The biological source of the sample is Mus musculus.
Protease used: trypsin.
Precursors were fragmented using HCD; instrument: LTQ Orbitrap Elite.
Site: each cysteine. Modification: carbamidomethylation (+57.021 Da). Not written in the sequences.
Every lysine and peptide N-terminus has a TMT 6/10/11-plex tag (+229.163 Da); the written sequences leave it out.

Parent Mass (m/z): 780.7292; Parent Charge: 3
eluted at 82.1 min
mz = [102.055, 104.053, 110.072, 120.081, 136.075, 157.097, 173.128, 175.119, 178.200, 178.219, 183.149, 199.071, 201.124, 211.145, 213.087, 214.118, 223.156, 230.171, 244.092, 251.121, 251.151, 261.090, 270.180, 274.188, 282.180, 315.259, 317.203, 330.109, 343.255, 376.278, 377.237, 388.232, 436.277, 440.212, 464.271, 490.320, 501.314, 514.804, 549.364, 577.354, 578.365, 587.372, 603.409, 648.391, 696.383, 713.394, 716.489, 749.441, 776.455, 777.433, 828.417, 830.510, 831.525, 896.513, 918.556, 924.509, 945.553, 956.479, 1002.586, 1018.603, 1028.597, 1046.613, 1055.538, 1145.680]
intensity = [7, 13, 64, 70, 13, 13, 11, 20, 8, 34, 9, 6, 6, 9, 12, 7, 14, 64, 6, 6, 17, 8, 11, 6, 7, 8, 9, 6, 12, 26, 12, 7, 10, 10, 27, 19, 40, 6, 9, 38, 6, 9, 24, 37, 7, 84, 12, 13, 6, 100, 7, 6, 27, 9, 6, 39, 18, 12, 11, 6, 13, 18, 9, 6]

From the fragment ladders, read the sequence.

In neutral form, the 3+ precursor at m/z 780.7292 has a mass of 2339.166 Da.

Beginning at water plus a proton (19.018), read the y ions from the C-terminus:
y1 175.119: +156.101 = R
y2 274.188: +99.069 = V
y3 388.232: +114.044 = N
y4 501.314: +113.082 = L/I
y6 713.394: +212.080 = possibly D + P (order not shown)
y7 828.417: +115.023 = D
y8 956.479: +128.062 = Q
From the last y ion to the whole peptide (MH+): 1383.69 = unidentified residues

b-ion ladder, read starting at the N-terminus, from a single proton (1.007):
b1 317.203: +316.196 = S with the terminal +229.16
b2 464.271: +147.068 = F
b3 577.354: +113.083 = L/I
b4 648.391: +71.037 = A
b5 777.433: +129.042 = E
b6 924.509: +147.076 = F
b7 1055.538: +131.029 = M

The complement of y 956.479 lies 329.16 from b 1055.538: unidentified residues

The steps fix SFLAEFM(329.16 Da)QD(212.080 Da)LNVR, where a mass stands for residues that they leave open. Each L may be isoleucine.

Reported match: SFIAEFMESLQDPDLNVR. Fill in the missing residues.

329.16 Da is ESL, whose residues add up to 329.159.
212.080 Da is PD, whose residues add up to 212.080.
The whole peptide comes to 2339.167 Da, against 2339.166 measured.

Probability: 0.99
Annotated peaks:
y1	175.12
y2	274.19
y3	388.23
y4	501.31
y6	713.39
y7	828.42
y8	956.48
b1	317.20
b2	464.27
b3	577.35
b4	648.39
b5	777.43
b6	924.51
b7	1055.54
a2	436.28
a3	549.36
a5	749.44
a6	896.51
internal SL-CO	173.13
internal SL	201.12
internal DP	213.09
internal NV	214.12
internal QD	244.09
internal ME	261.09
internal PDLN	440.21
Imm-E	102.06
Imm-M	104.05
Imm-F	120.08
whole tag	230.17